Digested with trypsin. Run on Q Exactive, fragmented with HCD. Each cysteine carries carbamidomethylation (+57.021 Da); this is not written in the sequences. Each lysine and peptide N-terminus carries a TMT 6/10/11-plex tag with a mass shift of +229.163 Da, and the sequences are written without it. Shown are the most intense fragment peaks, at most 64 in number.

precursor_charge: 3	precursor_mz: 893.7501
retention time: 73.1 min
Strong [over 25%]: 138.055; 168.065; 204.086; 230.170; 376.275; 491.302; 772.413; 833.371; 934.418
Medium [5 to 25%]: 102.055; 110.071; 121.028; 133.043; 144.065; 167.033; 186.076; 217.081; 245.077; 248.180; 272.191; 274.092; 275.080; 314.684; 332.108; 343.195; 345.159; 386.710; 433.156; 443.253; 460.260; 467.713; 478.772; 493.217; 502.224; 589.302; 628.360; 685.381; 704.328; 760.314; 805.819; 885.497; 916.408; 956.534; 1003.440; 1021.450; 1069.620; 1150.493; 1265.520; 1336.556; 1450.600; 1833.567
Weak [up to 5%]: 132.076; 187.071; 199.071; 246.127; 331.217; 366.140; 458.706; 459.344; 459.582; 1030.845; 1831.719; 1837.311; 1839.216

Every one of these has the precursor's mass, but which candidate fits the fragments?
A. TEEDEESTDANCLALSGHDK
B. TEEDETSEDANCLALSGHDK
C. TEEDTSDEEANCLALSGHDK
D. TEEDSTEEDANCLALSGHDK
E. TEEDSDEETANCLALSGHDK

Candidate B, TEEDETSEDANCLALSGHDK.

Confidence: confident, 99%
Assigned peaks:
| m/z | ion |
|---|---|
| 230.170 | whole tag |
| 376.275 | y1 |
| 772.413 | y5 |
| 833.371 | b5 |
| 491.302 | y2 |
| 934.418 | b6 |
| 1265.520 | b9 |
| 885.497 | y6 |
| 685.381 | y4 |
| 956.534 | y7 |
| 704.328 | b4 |
| 133.043 | immonium C(cam) |
| 110.071 | immonium H |
| 314.684 | y3^2+ |
| 1021.450 | b7 |
| 1336.556 | b10 |
| 332.108 | internal SED |
| 628.360 | y3 |
| 1150.493 | b8 |
| 386.710 | y5^2+ |
| 1450.600 | b11 |
| 1069.620 | y8 |
| 589.302 | b3 |
| 1003.440 | b7-18 |
| 102.055 | immonium E |
| 433.156 | internal DETS |
| 443.253 | y6^2+ |
| 916.408 | b6-18 |
| 478.772 | y7^2+ |
| 460.260 | b2 |
| 245.077 | internal ED |
| 217.081 | internal SE |
| 275.080 | internal NC |
| 343.195 | y4^2+ |
| 345.159 | internal CLA |
| 199.071 | internal SE-18 |
| 331.217 | b1 |
| 187.071 | internal DA |